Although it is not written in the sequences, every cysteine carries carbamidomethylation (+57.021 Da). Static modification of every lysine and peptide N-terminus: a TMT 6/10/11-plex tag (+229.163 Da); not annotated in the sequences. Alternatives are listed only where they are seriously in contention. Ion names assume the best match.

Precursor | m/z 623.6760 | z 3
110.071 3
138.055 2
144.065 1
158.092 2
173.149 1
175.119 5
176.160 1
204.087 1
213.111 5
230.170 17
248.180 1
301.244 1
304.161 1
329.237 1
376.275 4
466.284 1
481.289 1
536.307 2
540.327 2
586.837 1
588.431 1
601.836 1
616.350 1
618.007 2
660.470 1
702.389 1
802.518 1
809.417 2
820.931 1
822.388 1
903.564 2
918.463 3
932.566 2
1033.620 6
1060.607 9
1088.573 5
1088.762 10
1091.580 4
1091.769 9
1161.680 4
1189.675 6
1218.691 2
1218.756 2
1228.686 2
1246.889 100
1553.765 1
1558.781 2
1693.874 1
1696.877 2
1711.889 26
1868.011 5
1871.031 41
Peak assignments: 376.275 [y1+] | 536.307 [y2+] | 809.417 [y4+] | 802.518 [b3+] | 466.284 [b4++] | 1060.607 [b5+] | 230.170 [cleaved tag]
Best candidate: TKNEEWSCK [very likely]
Modifications: only the fixed ones | Elemental formula: C73[13C]12H136N17[15N]3O24S | Precursor error: -0.5 ppm | Intensity explained: 12% | Species: Homo sapiens | Measured neutral mass: 1868.006 Da

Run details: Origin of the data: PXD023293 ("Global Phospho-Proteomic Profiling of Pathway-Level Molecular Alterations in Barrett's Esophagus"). Biological source: Homo sapiens. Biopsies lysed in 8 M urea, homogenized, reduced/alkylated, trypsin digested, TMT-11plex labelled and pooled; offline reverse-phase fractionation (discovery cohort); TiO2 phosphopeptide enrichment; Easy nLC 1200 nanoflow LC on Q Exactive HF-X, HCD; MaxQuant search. The sample: material: esophageal biopsy; multiplexed: Barrett's esophagus, paired adjacent normal and non-Barrett's control biopsies. Cleavage enzyme: trypsin. Spectra from Q Exactive HF-X. Processing: isotope clusters collapsed and converted to charge 1; other peaks left as measured.